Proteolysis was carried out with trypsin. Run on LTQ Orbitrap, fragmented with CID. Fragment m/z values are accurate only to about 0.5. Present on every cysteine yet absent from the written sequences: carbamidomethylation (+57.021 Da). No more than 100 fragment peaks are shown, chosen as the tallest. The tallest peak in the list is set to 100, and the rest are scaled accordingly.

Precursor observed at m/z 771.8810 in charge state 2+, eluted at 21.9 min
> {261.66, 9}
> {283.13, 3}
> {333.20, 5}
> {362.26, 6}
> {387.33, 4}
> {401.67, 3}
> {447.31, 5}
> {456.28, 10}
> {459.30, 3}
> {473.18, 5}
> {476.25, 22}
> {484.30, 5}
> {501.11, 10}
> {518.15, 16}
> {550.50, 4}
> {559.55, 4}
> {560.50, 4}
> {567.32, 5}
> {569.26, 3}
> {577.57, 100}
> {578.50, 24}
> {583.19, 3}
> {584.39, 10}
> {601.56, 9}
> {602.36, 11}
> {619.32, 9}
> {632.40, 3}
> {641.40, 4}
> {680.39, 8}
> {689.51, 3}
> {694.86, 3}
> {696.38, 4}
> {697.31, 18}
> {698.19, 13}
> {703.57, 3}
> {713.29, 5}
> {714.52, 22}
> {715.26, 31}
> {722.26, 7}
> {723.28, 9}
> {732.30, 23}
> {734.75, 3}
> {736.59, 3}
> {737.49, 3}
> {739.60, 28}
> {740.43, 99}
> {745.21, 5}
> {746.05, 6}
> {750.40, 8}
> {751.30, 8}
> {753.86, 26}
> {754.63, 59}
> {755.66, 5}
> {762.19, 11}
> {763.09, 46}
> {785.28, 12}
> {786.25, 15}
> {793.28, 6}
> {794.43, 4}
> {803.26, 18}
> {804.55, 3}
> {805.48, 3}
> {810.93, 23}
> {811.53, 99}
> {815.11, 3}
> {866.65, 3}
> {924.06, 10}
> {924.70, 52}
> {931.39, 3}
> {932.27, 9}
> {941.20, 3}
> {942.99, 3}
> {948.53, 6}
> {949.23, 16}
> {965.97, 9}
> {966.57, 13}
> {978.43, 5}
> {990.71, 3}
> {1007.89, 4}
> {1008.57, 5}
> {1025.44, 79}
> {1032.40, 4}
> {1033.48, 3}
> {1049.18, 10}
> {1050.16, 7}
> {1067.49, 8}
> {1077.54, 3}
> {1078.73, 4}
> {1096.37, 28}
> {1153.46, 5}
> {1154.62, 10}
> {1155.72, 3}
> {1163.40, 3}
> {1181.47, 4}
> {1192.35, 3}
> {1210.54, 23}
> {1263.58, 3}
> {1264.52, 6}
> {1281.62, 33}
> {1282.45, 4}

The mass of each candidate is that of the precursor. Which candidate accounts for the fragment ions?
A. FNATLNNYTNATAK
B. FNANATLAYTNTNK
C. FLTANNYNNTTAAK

B, i.e. FNANATLAYTNTNK.

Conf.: secure
Labelled peaks: 577.57 = y5; 811.53 = y7; 740.43 = y6; 1025.44 = y9; 924.70 = y8; 763.09 = prec-18(2+); 1281.62 = y12; 715.26 = b7-17; 1096.37 = y10; 578.50 = y5 13C; 1210.54 = y11; 732.30 = b7; 476.25 = y4; 803.26 = b8; 518.15 = b5; 786.25 = b8-17; 966.57 = b9; 785.28 = b8-18; 602.36 = b6-17; 501.11 = b5-17; 619.32 = b6; 723.28 = y6-17; 1067.49 = b10; 722.26 = y6-18; 793.28 = y7-18; 948.53 = b9-18; 362.26 = y3; 447.31 = b4; 333.20 = b3; 1181.47 = b11; 1263.58 = y12-18